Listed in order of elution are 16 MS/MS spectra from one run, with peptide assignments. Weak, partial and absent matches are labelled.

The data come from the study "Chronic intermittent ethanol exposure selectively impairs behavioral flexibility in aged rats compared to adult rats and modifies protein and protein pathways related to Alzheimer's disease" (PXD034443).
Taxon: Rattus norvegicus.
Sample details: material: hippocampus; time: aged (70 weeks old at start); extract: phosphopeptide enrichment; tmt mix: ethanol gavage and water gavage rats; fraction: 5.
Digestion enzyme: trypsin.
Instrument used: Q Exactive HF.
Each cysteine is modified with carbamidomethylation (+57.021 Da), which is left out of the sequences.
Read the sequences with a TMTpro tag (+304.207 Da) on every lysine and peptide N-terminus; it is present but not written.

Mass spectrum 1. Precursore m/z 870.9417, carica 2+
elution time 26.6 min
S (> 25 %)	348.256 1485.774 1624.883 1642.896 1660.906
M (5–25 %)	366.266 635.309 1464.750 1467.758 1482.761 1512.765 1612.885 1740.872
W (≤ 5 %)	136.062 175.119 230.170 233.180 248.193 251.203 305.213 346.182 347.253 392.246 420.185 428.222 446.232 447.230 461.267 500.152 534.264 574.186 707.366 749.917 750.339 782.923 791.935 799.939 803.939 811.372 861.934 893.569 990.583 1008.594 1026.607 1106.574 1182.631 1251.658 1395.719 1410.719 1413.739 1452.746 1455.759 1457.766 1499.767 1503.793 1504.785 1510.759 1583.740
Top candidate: SS[Phospho]KDTSTGGGR [0.90]
Peaks accounted for: y7 = 635.309 | precursor = 1740.872 | b4-H3PO4 = 1008.594 | cleaved tag = 305.213 | precursor-H2O++ = 861.934 | y9 = 1182.631 | y1 = 175.119 | y8 = 750.339 | y5 = 447.230 | b2-H3PO4 = 461.267 | b1 = 392.246 | y6 = 534.264 | y4 = 346.182 | b4 = 1106.574 | y10-H3PO4 = 1251.658 | b3-H3PO4 = 893.569

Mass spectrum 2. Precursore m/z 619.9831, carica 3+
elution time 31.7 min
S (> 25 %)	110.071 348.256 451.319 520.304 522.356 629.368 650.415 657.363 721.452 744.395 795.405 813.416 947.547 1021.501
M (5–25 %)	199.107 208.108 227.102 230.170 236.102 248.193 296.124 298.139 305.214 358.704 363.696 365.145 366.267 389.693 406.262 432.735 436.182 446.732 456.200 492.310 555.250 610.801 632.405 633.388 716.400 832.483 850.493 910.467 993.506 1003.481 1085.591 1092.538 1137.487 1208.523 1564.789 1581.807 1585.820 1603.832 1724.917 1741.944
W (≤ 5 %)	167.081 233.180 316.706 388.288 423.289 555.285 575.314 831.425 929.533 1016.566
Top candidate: TNHSS[Phospho]PEAQAK [0.98]
Peaks accounted for: b3 = 657.363 | b5-H3PO4 = 813.416 | y2 = 522.356 | imm(H) = 110.071 | b2 = 520.304 | y1 = 451.319 | y4 = 721.452 | a3 = 629.368 | y3 = 650.415 | y6 = 947.547 | b4 = 744.395 | b7 = 1137.487 | y3-NH3 = 633.388 | internal PE = 227.102 | internal PEA = 298.139 | b1 = 406.262 | internal PE-CO = 199.107 | y5 = 850.493 | cleaved tag = 305.214 | y5-H2O = 832.483 | b5++ = 456.200 | b8 = 1208.523 | a2 = 492.310 | b6-H3PO4 = 910.467 | b4-H2O++ = 363.696 | a4 = 716.400 | y3-H2O = 632.405 | y6-H2O = 929.533 | y7-H3PO4 = 1016.566

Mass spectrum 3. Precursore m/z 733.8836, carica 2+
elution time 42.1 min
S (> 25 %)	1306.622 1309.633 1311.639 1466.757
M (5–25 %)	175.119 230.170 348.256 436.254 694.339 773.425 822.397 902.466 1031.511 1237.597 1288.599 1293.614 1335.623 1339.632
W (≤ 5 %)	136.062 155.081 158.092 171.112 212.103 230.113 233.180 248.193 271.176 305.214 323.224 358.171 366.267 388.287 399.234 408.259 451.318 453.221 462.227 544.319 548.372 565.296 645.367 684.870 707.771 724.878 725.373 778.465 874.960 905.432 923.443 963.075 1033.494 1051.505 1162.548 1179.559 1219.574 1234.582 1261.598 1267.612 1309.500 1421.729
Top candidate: MEEQTQQIR [0.99]
Peaks accounted for: precursor = 1466.757 | y1 = 175.119 | y7 = 902.466 | y6 = 773.425 | y8 = 1031.511 | b4 = 822.397 | b3 = 694.339 | b1 = 436.254 | b6 = 1051.505 | b5 = 923.443 | cleaved tag = 305.214 | b2 = 565.296 | y1-NH3 = 158.092 | b7 = 1179.559 | y2-NH3 = 271.176 | precursor-NH3++ = 725.373 | y4 = 544.319 | precursor-H2O++ = 724.878 | a1 = 408.259 | y5 = 645.367 | b5-H2O = 905.432 | b6-H2O = 1033.494 | y3-NH3 = 399.234

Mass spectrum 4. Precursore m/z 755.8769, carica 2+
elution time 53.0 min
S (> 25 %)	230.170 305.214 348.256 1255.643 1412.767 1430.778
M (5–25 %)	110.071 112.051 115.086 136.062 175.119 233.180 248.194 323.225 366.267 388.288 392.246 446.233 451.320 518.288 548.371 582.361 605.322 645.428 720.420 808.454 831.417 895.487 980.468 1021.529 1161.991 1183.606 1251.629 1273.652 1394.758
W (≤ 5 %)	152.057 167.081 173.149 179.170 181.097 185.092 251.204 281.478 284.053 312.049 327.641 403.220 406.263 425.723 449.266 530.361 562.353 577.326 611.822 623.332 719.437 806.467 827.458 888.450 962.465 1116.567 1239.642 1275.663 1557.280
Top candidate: SGS[Phospho]SPEMK [0.90]; or SGSS[Phospho]PEMK [0.05]
Peaks accounted for, taking the likeliest candidate: cleaved tag = 305.214 | y1 = 451.320 | y4 = 808.454 | y2 = 582.361 | y5 = 895.487 | b4-H3PO4 = 605.322 | b3-H3PO4 = 518.288 | b1 = 392.246 | y7-H3PO4 = 1021.529 | b6-H3PO4 = 831.417 | b2 = 449.266 | b7-H3PO4 = 962.465

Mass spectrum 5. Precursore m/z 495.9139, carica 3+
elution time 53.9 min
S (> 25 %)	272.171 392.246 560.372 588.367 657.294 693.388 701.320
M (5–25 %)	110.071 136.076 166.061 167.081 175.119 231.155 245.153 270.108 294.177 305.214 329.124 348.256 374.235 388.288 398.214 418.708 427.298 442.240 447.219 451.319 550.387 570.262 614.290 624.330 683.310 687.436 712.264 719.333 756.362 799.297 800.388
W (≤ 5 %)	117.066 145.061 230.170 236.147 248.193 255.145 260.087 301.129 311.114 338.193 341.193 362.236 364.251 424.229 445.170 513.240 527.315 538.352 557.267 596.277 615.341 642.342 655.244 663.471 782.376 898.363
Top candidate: SPVVSGDTS[Phospho]PR [0.98]
Peaks accounted for: b1 = 392.246 | b3 = 588.367 | y2 = 272.171 | y7-H3PO4 = 701.320 | a3 = 560.372 | y4-H3PO4 = 442.240 | cleaved tag = 305.214 | y7 = 799.297 | y6-H3PO4 = 614.290 | y1 = 175.119 | y6 = 712.264 | y8-H3PO4 = 800.388 | b4 = 687.436 | a1 = 364.251 | internal SG = 145.061 | y5-H3PO4 = 557.267 | internal SG-CO = 117.066 | y3-H3PO4 = 341.193 | y2-NH3 = 255.145 | y5 = 655.244 | internal SGD = 260.087 | y8 = 898.363

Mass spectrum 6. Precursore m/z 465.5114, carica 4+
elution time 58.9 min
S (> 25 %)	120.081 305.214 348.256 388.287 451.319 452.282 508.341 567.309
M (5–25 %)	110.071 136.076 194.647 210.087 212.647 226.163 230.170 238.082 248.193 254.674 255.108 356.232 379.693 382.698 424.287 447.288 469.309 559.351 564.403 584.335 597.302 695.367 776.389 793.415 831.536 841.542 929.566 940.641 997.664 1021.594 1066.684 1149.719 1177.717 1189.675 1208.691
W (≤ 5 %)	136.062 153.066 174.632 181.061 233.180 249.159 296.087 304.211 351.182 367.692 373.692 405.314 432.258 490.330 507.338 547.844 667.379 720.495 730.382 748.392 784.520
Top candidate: FDQS[Phospho]GKGK [0.99]
Peaks accounted for: cleaved tag = 305.214 | y2 = 508.341 | b2 = 567.309 | b1 = 452.282 | y1 = 451.319 | imm(F) = 120.081 | y4 = 997.664 | y3 = 940.641 | a1 = 424.287 | y1++ = 226.163 | b3 = 695.367 | y5-H3PO4 = 1066.684 | y2++ = 254.674 | y2-H2O = 490.330

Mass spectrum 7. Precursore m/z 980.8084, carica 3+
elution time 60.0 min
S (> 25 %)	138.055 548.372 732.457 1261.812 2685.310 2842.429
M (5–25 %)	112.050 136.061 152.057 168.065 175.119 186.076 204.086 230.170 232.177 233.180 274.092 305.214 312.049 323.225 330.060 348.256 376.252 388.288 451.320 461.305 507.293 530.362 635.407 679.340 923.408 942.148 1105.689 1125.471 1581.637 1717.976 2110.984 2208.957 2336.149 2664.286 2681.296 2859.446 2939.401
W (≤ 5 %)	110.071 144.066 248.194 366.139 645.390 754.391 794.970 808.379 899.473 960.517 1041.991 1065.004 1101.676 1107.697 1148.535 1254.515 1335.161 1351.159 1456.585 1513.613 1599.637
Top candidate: AMGDEDSDESGGGS[Phospho]PKPSPK [0.90]; or AMGDEDSDES[Phospho]GGGSPKPSPK [0.10]
Peaks accounted for, taking the likeliest candidate: y4 = 732.457 | y6 = 1261.812 | y2 = 548.372 | b16-H3PO4 = 2110.984 | b6 = 923.408 | b14-H3PO4 = 1581.637 | b4 = 679.340 | cleaved tag = 305.214 | b1 = 376.252 | b8 = 1125.471 | a1 = 348.256 | y3 = 635.407 | y1 = 451.320 | b2 = 507.293 | b16 = 2208.957 | y2-H2O = 530.362 | y18-H3PO4 = 2336.149 | y12-H3PO4 = 1717.976 | y14-H3PO4++ = 960.517 | b9 = 1254.515 | y11-H3PO4++ = 794.970 | y12-H2O++ = 899.473 | b5 = 808.379

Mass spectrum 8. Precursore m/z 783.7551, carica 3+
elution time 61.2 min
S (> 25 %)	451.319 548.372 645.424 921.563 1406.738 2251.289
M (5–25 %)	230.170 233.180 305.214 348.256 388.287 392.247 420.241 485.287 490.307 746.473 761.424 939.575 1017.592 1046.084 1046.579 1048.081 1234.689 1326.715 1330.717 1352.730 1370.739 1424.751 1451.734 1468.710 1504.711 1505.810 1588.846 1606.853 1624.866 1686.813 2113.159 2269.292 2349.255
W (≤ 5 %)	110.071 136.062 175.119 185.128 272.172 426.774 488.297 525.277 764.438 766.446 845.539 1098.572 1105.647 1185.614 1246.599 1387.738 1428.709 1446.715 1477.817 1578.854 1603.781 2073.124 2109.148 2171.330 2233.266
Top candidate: DKS[Phospho]PSEGDVTPPK [0.90]; or DKSPS[Phospho]EGDVTPPK [0.10]
Peaks accounted for, taking the likeliest candidate: y3 = 645.424 | b3-H3PO4 = 921.563 | y2 = 548.372 | b8-H3PO4 = 1406.738 | y1 = 451.319 | b10-H3PO4 = 1606.853 | y4 = 746.473 | b9-H3PO4 = 1505.810 | b8 = 1504.711 | cleaved tag = 305.214 | b1 = 420.241 | precursor = 2349.255 | b6-H3PO4 = 1234.689 | b10-H2O = 1686.813 | y10 = 1330.717 | y7 = 1017.592 | a1 = 392.247 | y5 = 845.539 | b9 = 1603.781 | b5-H2O = 1185.614 | b5-H3PO4 = 1105.647 | b2++ = 426.774

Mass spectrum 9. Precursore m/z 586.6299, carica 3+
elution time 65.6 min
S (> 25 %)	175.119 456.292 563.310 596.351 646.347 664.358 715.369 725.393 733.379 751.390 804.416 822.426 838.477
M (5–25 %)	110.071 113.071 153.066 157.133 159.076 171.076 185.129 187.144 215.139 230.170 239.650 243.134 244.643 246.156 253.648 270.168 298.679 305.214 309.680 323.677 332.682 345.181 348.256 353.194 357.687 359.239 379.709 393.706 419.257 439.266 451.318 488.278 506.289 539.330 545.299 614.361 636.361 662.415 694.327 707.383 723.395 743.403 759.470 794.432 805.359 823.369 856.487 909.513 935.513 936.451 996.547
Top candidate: NSGTSALEGT[Phospho]PLAR [0.99]
Peaks accounted for: y6-H3PO4 = 596.351 | y4 = 456.292 | y7-H3PO4 = 725.393 | b5-H2O = 733.379 | b6 = 822.426 | y8-H3PO4 = 838.477 | b3 = 563.310 | b5 = 751.390 | b6-H2O = 804.416 | b4 = 664.358 | y1 = 175.119 | b4-H2O = 646.347 | b1 = 419.257 | b3-H2O = 545.299 | y6 = 694.327 | b2 = 506.289 | y7-H2O = 805.359 | a6 = 794.432 | y2 = 246.156 | y9-H3PO4 = 909.513 | y5-H3PO4 = 539.330 | y7 = 823.369 | y8 = 936.451 | a4 = 636.361 | y10-H3PO4 = 996.547 | internal AL-CO = 157.133 | b2-H2O = 488.278 | cleaved tag = 305.214 | internal LE-CO = 215.139 | y6-H3PO4++ = 298.679 | internal GT = 159.076 | internal LE = 243.134 | y4-NH3 = 439.266 | y3 = 359.239 | b7 = 935.513 | a5 = 723.395 | internal AL = 185.129 | y5-H3PO4++ = 270.168

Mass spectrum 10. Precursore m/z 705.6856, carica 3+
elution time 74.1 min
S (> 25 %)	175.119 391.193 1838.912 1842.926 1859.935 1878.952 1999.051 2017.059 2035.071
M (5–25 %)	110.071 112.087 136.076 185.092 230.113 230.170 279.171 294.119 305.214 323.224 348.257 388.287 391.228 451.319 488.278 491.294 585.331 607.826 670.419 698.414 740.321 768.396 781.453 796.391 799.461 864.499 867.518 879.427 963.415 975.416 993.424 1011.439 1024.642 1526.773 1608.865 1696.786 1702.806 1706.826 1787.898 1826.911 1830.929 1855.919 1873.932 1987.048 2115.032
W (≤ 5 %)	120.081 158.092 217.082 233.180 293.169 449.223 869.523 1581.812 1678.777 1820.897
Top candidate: WTKPSS[Phospho]FSDSER [0.55]; or WTKPS[Phospho]SFSDSER [0.25]; or WT[Phospho]KPSSFSDSER [0.05]
Peaks accounted for, taking the likeliest candidate: y3 = 391.193 | y1 = 175.119 | b3 = 1024.642 | y9-H3PO4 = 993.424 | cleaved tag = 305.214 | precursor = 2115.032 | b1 = 491.294 | y11-H3PO4 = 1526.773 | y6 = 740.321 | imm(R-NH3) = 112.087 | y1-NH3 = 158.092 | imm(F) = 120.081

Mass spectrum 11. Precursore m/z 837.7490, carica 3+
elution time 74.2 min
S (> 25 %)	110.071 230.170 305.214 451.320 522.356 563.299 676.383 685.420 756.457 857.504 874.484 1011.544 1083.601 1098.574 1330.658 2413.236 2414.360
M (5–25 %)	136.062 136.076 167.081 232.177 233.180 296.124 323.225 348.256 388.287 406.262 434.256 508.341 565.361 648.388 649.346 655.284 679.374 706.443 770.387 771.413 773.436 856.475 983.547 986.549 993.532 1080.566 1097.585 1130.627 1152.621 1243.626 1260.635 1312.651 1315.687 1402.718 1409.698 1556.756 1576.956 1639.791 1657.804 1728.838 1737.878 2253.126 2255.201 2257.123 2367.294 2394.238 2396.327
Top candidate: EEIPTHSYS[Phospho]PETAYAK [0.99]
Peaks accounted for: b3 = 676.383 | imm(H) = 110.071 | b9-H3PO4 = 1330.658 | b5 = 874.484 | y1 = 451.320 | y2 = 522.356 | y3 = 685.420 | b2 = 563.299 | b7 = 1098.574 | y7 = 1083.601 | b6 = 1011.544 | y4 = 756.457 | y5 = 857.504 | cleaved tag = 305.214 | a6 = 983.547 | b7-H2O = 1080.566 | y13-H3PO4 = 1737.878 | b1 = 434.256 | a3 = 648.388 | y8-H3PO4 = 1152.621 | b5-H2O = 856.475 | y9-H3PO4 = 1315.687 | b11-H3PO4 = 1556.756 | imm(Y) = 136.076 | b6-H2O = 993.532 | b13-H3PO4 = 1728.838 | b8-H2O = 1243.626 | y6 = 986.549 | b4 = 773.436 | y11-H3PO4++ = 770.387 | y10-H3PO4 = 1402.718 | a1 = 406.262 | b12-H3PO4 = 1657.804

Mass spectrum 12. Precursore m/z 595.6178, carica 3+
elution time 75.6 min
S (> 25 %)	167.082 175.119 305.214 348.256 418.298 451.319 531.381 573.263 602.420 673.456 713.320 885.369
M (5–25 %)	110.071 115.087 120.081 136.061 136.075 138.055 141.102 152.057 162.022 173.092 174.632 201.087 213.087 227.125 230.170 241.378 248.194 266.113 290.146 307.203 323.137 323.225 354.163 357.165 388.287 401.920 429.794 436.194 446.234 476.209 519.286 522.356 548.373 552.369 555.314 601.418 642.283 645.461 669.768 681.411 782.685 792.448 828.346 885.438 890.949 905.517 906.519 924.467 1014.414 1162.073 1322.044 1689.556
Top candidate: LIAAEGDAS[Phospho]PGEDR [0.99]
Peaks accounted for: b3 = 602.420 | b2 = 531.381 | y5 = 573.263 | b4 = 673.456 | b1 = 418.298 | y9-H3PO4 = 885.369 | y7-H3PO4 = 713.320 | y1 = 175.119 | cleaved tag = 305.214 | y4 = 476.209 | y2 = 290.146 | y6-H3PO4 = 642.283 | y8-H3PO4 = 828.346 | internal AE-CO = 173.092 | internal AE = 201.087 | y7-H3PO4++ = 357.165 | y10-H3PO4 = 1014.414 | a4 = 645.461

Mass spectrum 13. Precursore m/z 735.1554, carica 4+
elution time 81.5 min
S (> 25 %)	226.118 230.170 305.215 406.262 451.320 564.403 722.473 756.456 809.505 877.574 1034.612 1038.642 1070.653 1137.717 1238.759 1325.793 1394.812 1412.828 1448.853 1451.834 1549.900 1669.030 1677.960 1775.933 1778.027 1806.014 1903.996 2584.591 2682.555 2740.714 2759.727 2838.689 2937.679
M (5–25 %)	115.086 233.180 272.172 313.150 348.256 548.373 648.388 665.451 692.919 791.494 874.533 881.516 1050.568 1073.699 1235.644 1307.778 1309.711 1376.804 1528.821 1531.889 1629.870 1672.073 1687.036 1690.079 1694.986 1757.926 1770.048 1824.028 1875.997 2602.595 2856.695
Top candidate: TPALS[Phospho]PQRPLTTQQPQSGTLK [0.99]
Peaks accounted for: b14-H3PO4 = 1806.014 | y1 = 451.320 | b13-H3PO4 = 1677.960 | y5 = 809.505 | y7 = 1034.612 | b14 = 1903.996 | y2 = 564.403 | b1 = 406.262 | y4 = 722.473 | b5-H3PO4 = 756.456 | b13 = 1775.933 | b11-H3PO4 = 1448.853 | cleaved tag = 305.215 | b12-H3PO4 = 1549.900 | a14 = 1875.997 | y5-H2O = 791.494 | b8 = 1235.644 | b12-H2O = 1629.870 | b13-H2O = 1757.926 | b11-H2O = 1528.821 | y3 = 665.451 | internal PQS = 313.150

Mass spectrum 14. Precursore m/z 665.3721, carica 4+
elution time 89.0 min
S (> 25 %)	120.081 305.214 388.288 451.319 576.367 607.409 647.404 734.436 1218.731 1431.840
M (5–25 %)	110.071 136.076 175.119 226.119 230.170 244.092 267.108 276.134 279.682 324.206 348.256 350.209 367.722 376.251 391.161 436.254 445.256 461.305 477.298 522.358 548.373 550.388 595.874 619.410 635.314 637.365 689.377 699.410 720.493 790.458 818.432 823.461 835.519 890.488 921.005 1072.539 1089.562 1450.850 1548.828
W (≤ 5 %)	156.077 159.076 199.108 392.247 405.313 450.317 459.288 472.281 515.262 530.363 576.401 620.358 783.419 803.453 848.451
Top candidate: ATVASSS[Phospho]QKFQDLGVK [0.60]; or ATVASS[Phospho]SQKFQDLGVK [0.35]
Peaks accounted for, taking the likeliest candidate: y1 = 451.319 | y3 = 607.409 | b4 = 647.404 | b3 = 576.367 | b5 = 734.436 | imm(F) = 120.081 | cleaved tag = 305.214 | y2 = 550.388 | a1 = 348.256 | b2 = 477.298 | b9-H3PO4 = 1450.850 | y4 = 720.493 | a4 = 619.410 | b9 = 1548.828 | y5 = 835.519 | a3 = 548.373 | internal FQ = 276.134 | internal FQD = 391.161 | b1 = 376.251 | b12-H3PO4++ = 921.005 | b7-H3PO4 = 890.488 | internal QD = 244.092 | internal KFQD = 823.461 | internal AS = 159.076 | b6-H2O = 803.453 | b10++ = 848.451 | b2-H2O = 459.288

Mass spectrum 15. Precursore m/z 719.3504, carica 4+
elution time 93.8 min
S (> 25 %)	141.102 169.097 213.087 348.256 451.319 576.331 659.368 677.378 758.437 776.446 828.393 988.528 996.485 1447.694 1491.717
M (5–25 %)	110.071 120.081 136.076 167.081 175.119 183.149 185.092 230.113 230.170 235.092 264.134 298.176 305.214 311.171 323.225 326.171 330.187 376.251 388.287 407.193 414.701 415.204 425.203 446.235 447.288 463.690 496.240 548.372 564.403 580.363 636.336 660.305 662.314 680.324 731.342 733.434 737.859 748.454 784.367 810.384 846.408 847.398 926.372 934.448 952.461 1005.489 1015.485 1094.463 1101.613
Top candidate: AAETVPDLPSPPTEAPAPAS[Phospho]NTSNR [0.35]; or AAETVPDLPSPPTEAPAPASNTS[Phospho]NR [0.35]; or AAETVPDLPSPPTEAPAPASNT[Phospho]SNR [0.25]
Peaks accounted for, taking the likeliest candidate: b4 = 677.378 | b5 = 776.446 | y15-H3PO4 = 1491.717 | a1 = 348.256 | internal PD = 213.087 | b4-H2O = 659.368 | y8-H3PO4 = 828.393 | b3 = 576.331 | internal AP-CO = 141.102 | b5-H2O = 758.437 | b7 = 988.528 | y10-H3PO4 = 996.485 | internal AP = 169.097 | internal PPTEA = 496.240 | cleaved tag = 305.214 | internal PPTE = 425.203 | internal PS = 185.092 | y8 = 926.372 | b2 = 447.288 | y19-H3PO4++ = 952.461 | a5 = 748.454 | b1 = 376.251 | internal PS-H2O = 167.081 | internal PDL = 326.171 | y1 = 175.119 | b8 = 1101.613 | y8-H3PO4++ = 414.701 | y8++ = 463.690 | y6-H3PO4 = 660.305 | internal TVP = 298.176 | y7-H3PO4 = 731.342 | y10 = 1094.463

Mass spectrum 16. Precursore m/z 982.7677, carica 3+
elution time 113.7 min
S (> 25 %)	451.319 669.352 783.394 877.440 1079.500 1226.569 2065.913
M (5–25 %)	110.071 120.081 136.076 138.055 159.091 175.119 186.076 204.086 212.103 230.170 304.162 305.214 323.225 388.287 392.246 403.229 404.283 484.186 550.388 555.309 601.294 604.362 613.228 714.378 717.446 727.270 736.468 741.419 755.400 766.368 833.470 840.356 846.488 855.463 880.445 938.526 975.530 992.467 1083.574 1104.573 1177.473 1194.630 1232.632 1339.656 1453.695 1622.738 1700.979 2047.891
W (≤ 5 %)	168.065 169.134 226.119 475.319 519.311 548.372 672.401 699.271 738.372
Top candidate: SYNNPPCEENLFSDYIS[Phospho]EVER [0.99]
Peaks accounted for: b4 = 783.394 | y10-H3PO4 = 1226.569 | y9-H3PO4 = 1079.500 | y17-H3PO4 = 2065.913 | b3 = 669.352 | y7-H3PO4 = 877.440 | imm(Y) = 136.076 | imm(F) = 120.081 | y1 = 175.119 | b4-NH3 = 766.368 | internal PPCEEN = 727.270 | a4 = 755.400 | y8-H3PO4 = 992.467 | internal PPCEE = 613.228 | y6-H3PO4 = 714.378 | cleaved tag = 305.214 | b1 = 392.246 | y5-H3PO4 = 601.294 | b11 = 1622.738 | y11-H3PO4 = 1339.656 | b5 = 880.445 | y12-H3PO4 = 1453.695 | b2 = 555.309 | internal PPCE = 484.186 | y3 = 403.229 | y2 = 304.162 | y9 = 1177.473 | internal NP = 212.103 | y5 = 699.271